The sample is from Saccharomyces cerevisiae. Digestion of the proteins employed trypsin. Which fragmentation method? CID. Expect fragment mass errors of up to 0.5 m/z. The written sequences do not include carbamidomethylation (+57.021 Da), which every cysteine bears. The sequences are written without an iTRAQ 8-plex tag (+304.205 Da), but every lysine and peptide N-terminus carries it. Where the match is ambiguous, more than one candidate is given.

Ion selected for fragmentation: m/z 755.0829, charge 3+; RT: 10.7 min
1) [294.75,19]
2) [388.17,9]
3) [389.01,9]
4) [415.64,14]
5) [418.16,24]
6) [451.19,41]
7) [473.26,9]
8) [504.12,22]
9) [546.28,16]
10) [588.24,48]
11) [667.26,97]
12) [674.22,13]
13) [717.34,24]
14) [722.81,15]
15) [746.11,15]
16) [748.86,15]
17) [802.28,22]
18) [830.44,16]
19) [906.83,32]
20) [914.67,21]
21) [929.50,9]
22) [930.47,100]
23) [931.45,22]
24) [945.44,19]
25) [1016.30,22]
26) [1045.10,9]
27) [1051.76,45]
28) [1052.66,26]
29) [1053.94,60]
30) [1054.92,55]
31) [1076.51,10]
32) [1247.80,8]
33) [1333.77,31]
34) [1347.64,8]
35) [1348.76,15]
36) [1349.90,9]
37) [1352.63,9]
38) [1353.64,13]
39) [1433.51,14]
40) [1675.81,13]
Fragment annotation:
- 294.75: y2(2+)
- 415.64: y4(2+)
- 418.16: b1
- 451.19: y1
- 473.26: y5(2+)
- 546.28: b2
- 588.24: y2
- 667.26: y9(2+)
- 674.22: b3
- 717.34: y3
- 722.81: y10-NH3(2+) or y10-H2O(2+)
- 802.28: b4
- 830.44: y4
- 906.83: b13(2+)
- 930.47: b5
- 931.45: b5 isotope
- 945.44: y5
- 1333.77: y9
- 1433.51: b10
- 1675.81: b12
Call: IQQQQPGYADLEHK [firm, 99%]
Molecular formula: C86[13C]14H159N27[15N]2O30 | Precursor mass error: +2.2 ppm | Intensity explained: 60% | Bond coverage: 10 of 13 | Neutral mass: 2262.227 Da | Order taken from the database: P6-A9